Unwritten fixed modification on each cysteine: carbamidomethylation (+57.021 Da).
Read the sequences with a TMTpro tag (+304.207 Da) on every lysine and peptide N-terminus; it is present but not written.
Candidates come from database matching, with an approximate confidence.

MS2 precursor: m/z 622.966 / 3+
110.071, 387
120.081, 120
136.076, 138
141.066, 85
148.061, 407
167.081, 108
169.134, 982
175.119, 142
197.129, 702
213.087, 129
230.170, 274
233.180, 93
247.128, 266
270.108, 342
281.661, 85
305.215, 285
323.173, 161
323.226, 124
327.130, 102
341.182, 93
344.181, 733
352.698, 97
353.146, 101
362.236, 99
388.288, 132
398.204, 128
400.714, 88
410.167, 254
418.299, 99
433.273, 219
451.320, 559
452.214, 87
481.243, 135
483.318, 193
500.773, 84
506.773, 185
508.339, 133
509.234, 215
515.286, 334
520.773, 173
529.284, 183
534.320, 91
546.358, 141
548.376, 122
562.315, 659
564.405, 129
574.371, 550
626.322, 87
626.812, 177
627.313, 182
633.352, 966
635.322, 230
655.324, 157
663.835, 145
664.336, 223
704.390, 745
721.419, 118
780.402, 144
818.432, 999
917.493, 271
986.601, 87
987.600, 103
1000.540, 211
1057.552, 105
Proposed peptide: GAEAANVT(+79.97)GPDGVPVE - 0.99
PTMs: phosphorylation on T8; Formula: C70[13C]7H125N18[15N]2O31P; Share of listed intensity explained: 41%; Cleavages seen: 10 of 15; Organism: Homo sapiens; Termini: one end was not made by the enzyme; Order not fixed by the main ion series: T8-V13
Explained peaks: {"148.061": "y_1", "247.128": "y_2", "270.108": "internal GPD", "305.215": "cleaved tag", "327.130": "internal GPDG", "344.181": "y_3", "362.236": "b_1", "433.273": "b_2", "534.320": "a_3", "562.315": "b_3", "633.352": "b_4", "704.390": "b_5", "818.432": "b_6", "917.493": "b_7", "1000.540": "b_8-98", "1057.552": "b_9-98"}

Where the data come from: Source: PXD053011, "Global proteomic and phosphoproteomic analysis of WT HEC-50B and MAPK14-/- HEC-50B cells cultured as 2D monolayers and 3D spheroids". Species sampled: Homo sapiens. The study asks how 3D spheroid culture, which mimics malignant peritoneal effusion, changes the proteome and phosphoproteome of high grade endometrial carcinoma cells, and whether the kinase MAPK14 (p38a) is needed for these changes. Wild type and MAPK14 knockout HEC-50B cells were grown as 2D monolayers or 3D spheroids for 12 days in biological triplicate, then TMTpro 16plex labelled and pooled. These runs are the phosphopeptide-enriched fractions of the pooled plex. Sample details: strain: HEC-50B; material: cells; time: 12 days culture; extract: phosphopeptides (Fe-NTA enrichment); mixed conditions: wild type and MAPK14 knockout, 2D monolayer and 3D spheroid; fraction: 2. The digestion used trypsin. Acquisition details: instrument Orbitrap Exploris 480, fragmentation HCD.